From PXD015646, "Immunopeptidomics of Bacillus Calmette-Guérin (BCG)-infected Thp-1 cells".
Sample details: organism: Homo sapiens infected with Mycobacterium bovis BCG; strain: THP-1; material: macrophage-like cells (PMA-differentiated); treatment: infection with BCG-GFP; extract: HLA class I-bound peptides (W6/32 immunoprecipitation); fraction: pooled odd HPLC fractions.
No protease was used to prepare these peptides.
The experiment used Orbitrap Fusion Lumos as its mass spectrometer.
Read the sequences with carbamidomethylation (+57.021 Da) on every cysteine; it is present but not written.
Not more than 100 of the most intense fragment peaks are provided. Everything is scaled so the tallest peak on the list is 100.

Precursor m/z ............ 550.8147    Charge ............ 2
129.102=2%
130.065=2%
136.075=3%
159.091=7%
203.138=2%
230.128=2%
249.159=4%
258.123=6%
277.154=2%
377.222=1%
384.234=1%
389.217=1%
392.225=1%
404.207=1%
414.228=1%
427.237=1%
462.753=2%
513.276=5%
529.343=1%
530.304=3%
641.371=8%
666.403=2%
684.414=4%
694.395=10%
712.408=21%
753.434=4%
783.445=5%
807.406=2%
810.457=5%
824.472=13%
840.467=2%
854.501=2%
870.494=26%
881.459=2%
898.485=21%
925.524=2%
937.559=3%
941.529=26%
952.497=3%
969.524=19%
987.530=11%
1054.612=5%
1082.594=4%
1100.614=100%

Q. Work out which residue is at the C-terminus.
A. L/I = leucine or isoleucine.

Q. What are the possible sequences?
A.
* RQVEKAWAL [0.99]

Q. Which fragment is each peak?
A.
  203.14 y2
  389.22 y3
  384.23 b3
  513.28 b4
  641.37 b5
  712.41 b6
  898.49 b7
  969.52 b8
  694.40 b6-H2O
  881.46 b7-NH3
  952.50 b8-NH3
  684.41 a6
  870.49 a7
  941.53 a8
  1100.61 precursor
  159.09 Imm-W

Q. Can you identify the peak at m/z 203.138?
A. m/z 203.138 is identified as y2, representing the last 2 residues (AL), charge 1+.